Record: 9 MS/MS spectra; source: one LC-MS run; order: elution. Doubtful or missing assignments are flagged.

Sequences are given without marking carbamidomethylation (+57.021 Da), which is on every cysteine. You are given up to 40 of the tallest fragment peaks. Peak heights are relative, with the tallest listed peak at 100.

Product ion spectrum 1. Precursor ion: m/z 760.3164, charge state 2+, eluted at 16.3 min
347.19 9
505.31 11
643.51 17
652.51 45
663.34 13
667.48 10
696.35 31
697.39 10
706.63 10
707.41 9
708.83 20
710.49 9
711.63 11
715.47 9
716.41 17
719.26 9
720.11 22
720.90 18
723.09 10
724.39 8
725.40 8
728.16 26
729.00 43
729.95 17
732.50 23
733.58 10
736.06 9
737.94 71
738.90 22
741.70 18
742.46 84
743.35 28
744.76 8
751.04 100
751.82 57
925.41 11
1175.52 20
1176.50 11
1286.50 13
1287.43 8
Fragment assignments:
* 347.19 = y3 +LSK
* 505.31 = y5 +SA
* 663.34 = y7 +GT
* 925.41 = y9 +DM(+15.99)
* 1175.52 = y11 +SM(+31.99)
* 652.51 = y12^2+ +Q
* 1286.50 = b12
* 751.04 = parent-H2O^2+
* 1176.50 = y11 iso1
* 1287.43 = b12 iso1
Candidate sequences:
- SEQSM(+31.99)DM(+15.99)GTSALSK	0.90
Formula: C57H98N16O28S2 | Measured neutral mass: 1518.618 Da

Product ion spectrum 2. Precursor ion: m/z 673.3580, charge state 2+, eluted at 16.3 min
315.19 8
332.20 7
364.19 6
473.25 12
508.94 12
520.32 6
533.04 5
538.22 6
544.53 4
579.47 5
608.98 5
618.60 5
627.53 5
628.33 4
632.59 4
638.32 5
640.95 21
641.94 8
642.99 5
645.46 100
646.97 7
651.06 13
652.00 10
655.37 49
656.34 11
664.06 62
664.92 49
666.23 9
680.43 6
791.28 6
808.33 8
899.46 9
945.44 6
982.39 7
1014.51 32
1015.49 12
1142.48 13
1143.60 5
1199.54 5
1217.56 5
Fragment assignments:
* 332.20 = y3 +QGK
* 899.46 = b8
* 1014.51 = b9 +D
* 1142.48 = b10 +Q
* 1199.54 = b11 +G
* 315.19 = y3-NH3
* 945.44 = y9-H2O
* 473.25 = y9-H2O^2+
* 664.06 = parent-H2O^2+
* 1015.49 = b9 iso1
* 1143.60 = b10 iso1
Candidate sequences:
- RLLQTGTEDQGK	0.65
- none of these	0.35
Measured neutral mass: 1344.701 Da

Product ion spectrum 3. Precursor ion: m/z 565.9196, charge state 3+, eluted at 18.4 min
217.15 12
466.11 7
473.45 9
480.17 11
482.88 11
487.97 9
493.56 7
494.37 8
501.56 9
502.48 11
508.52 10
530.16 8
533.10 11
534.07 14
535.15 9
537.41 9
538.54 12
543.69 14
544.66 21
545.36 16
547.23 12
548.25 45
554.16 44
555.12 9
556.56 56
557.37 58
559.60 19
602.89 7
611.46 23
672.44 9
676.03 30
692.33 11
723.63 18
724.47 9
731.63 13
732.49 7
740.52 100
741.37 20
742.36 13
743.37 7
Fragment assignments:
* 545.36 = y4
* 692.33 = y5 +M(+15.99)
* 554.16 = y8^2+ +RQM
* 611.46 = y9^2+ +N
* 676.03 = y10^2+ +E
* 480.17 = y11^3+ +S
* 493.56 = b8-H2O^2+
Candidate sequences:
- EESENRQMM(+15.99)EQLR	0.45
- none of these	0.55
Measured neutral mass: 1694.737 Da

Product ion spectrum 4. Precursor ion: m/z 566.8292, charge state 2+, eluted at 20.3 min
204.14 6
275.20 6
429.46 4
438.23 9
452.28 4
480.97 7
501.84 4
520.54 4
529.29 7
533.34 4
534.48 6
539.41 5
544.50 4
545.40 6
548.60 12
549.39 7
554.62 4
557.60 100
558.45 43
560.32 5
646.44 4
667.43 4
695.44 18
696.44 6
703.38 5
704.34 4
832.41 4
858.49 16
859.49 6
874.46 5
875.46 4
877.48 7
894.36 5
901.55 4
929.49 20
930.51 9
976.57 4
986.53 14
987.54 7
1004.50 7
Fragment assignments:
* 204.14 = y2 +GK
* 275.20 = y3 +A
* 438.23 = y4 +Y
* 877.48 = y9
* 976.57 = y10 +V
* 452.28 = b4
* 539.41 = b5 +S
* 695.44 = b7 +GV
* 858.49 = b8 +Y
* 929.49 = b9 +A
* 986.53 = b10 +G
* 667.43 = a7
* 901.55 = a9
* 557.60 = parent-H2O^2+
* 696.44 = b7 iso1
* 930.51 = b9 iso1
* 987.54 = b10 iso1
Candidate sequences:
- RVPVSGVYAGK	0.99
Formula: C51H85N15O14 | Measured neutral mass: 1131.644 Da

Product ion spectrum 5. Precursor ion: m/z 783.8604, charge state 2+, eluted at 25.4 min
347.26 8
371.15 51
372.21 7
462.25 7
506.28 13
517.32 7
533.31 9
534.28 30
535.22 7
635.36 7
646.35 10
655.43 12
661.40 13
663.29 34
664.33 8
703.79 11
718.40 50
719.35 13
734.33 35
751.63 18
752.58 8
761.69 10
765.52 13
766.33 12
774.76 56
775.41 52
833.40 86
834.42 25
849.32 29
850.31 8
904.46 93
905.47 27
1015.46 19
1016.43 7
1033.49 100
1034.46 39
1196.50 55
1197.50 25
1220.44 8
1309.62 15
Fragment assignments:
* 347.26 = y3 +TVK
* 462.25 = y4 +D
* 533.31 = y5 +A
* 661.40 = y6 +Q
* 718.40 = y7 +G
* 833.40 = y8 +N(+0.98)
* 904.46 = y9 +A
* 1033.49 = y10 +E
* 517.32 = y10^2+
* 1196.50 = y11 +Y
* 1309.62 = y12 +L
* 655.43 = y12^2+
* 703.79 = y13^2+ +P
* 371.15 = b3 +CPL
* 534.28 = b4 +Y
* 663.29 = b5 +E
* 734.33 = b6 +A
* 849.32 = b7 +N(+0.98)
* 1220.44 = b11
* 1015.46 = y10-H2O
* 506.28 = a4
* 635.36 = a5
* 646.35 = y12-H2O^2+ or b5-NH3
* 774.76 = parent-H2O^2+
* 372.21 = b3 iso1
* 535.22 = b4 iso1
* 664.33 = b5 iso1
* 719.35 = y7 iso1
* 834.42 = y8 iso1
* 850.31 = b7 iso1
* 905.47 = y9 iso1
* 1197.50 = y11 iso1
Candidate sequences:
- CPLYEAN(+0.98)GQADTVK	0.99
Formula: C66H103N17O25S | Measured neutral mass: 1565.706 Da

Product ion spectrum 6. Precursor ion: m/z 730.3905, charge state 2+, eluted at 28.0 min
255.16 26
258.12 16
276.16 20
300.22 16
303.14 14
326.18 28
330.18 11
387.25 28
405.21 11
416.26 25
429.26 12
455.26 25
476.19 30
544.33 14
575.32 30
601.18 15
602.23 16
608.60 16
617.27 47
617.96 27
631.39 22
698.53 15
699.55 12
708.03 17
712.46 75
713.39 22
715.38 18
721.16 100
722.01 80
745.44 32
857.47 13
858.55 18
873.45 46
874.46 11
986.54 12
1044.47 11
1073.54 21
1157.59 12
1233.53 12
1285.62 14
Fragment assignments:
* 303.14 = y2 +QR
* 416.26 = y3 +I
* 544.33 = y4 +Q
* 631.39 = y5 +S
* 745.44 = y6 +N
* 873.45 = y7 +Q
* 986.54 = y8 +L
* 1073.54 = y9 +S
* 1233.53 = y10 +C
* 617.27 = y10^2+
* 387.25 = b3 +LIC
* 715.38 = b6 +SLQ
* 1044.47 = b9 +NSQ
* 1157.59 = b10 +I
* 1285.62 = b11 +Q
* 721.16 = parent-H2O^2+
* 874.46 = y7 iso1
Candidate sequences:
- LICSLQNSQIQR	0.99
Formula: C60H106N20O20S | Measured neutral mass: 1458.766 Da

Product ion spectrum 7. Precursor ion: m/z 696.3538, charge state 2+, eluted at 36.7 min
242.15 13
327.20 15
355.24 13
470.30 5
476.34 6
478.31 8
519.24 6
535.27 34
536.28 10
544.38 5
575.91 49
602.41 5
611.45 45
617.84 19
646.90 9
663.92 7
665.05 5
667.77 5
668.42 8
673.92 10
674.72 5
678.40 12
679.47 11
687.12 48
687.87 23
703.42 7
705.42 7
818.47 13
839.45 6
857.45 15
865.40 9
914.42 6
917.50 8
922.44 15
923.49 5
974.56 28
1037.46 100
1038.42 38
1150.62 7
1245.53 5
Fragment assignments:
* 478.31 = y4
* 535.27 = y5 +G
* 705.42 = y7 +GI
* 865.40 = y8 +C
* 922.44 = y9 +G
* 1037.46 = y10 +N(+0.98)
* 519.24 = y10^2+
* 1150.62 = y11 +I
* 575.91 = y11^2+
* 611.45 = y12^2+ +A
* 646.90 = y13^2+ +A
* 242.15 = b3 +VAA
* 355.24 = b4 +I
* 470.30 = b5 +N(+0.98)
* 857.45 = b9
* 914.42 = b10 +G
* 1245.53 = b13 +PFS
* 602.41 = y12-H2O^2+
* 839.45 = b9-H2O
* 327.20 = a4
* 687.12 = parent-H2O^2+
* 536.28 = y5 iso1
* 923.49 = y9 iso1
* 1038.42 = y10 iso1
Candidate sequences:
- VAAIN(+0.98)GCGIGPFSK	0.99
Formula: C61H98N16O19S | Measured neutral mass: 1390.693 Da

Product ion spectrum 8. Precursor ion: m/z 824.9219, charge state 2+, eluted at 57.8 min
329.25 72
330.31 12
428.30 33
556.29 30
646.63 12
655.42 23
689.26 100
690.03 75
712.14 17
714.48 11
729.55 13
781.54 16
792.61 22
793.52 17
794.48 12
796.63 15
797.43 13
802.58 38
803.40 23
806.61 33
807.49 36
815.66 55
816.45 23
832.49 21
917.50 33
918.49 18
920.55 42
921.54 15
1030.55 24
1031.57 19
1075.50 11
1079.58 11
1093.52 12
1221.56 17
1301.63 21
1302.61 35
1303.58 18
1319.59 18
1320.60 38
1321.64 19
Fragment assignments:
* 329.25 = y3 +PGR
* 428.30 = y4 +V
* 556.29 = y5 +Q
* 655.42 = y6 +V
* 802.58 = y7 +F
* 917.50 = y8 +D
* 1030.55 = y9 +L
* 1301.63 = y12 +ASL
* 1093.52 = b9
* 1221.56 = b10 +Q
* 1320.60 = b11 +V
* 714.48 = b6-H2O
* 1075.50 = b9-H2O
* 1302.61 = b11-H2O
* 815.66 = parent-H2O^2+
* 803.40 = y7 iso1
* 918.49 = y8 iso1
* 1031.57 = y9 iso1
* 1303.58 = b11-H2O iso1
* 1321.64 = b11 iso1
Candidate sequences:
- EW(+31.99)ASLLDFVQVPGR	0.85
- none of these	0.15
Formula: C75H113N19O23 | Measured neutral mass: 1647.829 Da

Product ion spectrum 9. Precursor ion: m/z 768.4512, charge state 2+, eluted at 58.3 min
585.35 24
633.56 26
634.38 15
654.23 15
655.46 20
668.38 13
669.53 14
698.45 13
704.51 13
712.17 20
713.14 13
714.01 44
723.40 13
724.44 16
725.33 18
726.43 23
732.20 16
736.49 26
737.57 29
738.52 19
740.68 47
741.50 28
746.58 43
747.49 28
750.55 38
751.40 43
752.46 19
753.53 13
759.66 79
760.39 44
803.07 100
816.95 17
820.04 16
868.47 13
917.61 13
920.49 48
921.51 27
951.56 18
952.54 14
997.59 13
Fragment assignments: no assignments
Candidate sequences: unknown
Measured neutral mass: 1534.888 Da

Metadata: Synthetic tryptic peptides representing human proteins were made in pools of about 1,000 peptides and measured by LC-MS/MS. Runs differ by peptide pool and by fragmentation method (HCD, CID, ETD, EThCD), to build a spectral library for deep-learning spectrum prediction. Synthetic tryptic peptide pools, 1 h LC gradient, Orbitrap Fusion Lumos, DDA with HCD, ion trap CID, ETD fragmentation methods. Sample conditions: run type: standard; material: synthetic tryptic peptide pool. The spectra were recorded with CID fragmentation. Low-resolution MS/MS; allow 0.5 m/z on fragment masses. Material: synthetic peptides.